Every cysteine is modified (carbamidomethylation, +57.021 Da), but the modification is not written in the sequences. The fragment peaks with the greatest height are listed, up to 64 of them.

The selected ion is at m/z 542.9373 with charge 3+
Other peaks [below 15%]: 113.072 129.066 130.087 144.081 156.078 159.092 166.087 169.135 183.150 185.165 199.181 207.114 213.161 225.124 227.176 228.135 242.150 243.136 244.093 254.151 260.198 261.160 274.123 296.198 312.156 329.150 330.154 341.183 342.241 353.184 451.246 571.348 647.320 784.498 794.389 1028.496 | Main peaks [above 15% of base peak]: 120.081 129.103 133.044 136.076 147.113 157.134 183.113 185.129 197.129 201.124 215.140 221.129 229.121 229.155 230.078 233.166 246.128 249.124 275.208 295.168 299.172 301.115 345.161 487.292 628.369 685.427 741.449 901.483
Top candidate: ELQDLSFFCPDKK, probability 0.99
Calculated monoisotopic mass: 1625.7759 Da | Precursor error: +8.7 ppm | Matched intensity: 28% | Backbone bonds with an ion: 7 of 12 | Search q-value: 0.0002 | Taxon: Nematostella vectensis | Measured neutral mass: 1625.790 Da | Order taken from the database: E1-L2, Q3-L5, S6-F7, P10-D11
Explained peaks: 120.081 is imm(F), 129.103 is y1-18, 130.087 is y1-17, 133.044 is imm(C(cam)), 147.113 is y1, 215.140 is a2, 225.124 is b2-18, 243.136 is b2, 275.208 is y2, 341.183 is int(PDK), 353.184 is b3-18, 487.292 is y4, 647.320 is y5, 794.389 is y6, 1028.496 is y8

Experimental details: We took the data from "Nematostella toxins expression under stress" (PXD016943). The sample was prepared from Nematostella vectensis. Recorded for this sample: material: whole polyps (3 females pooled); strain: North Carolina population; treatment: control (20 °C, normal conditions). Digestion of the proteins employed trypsin. The spectra come from Q Exactive, and fragmentation was by HCD.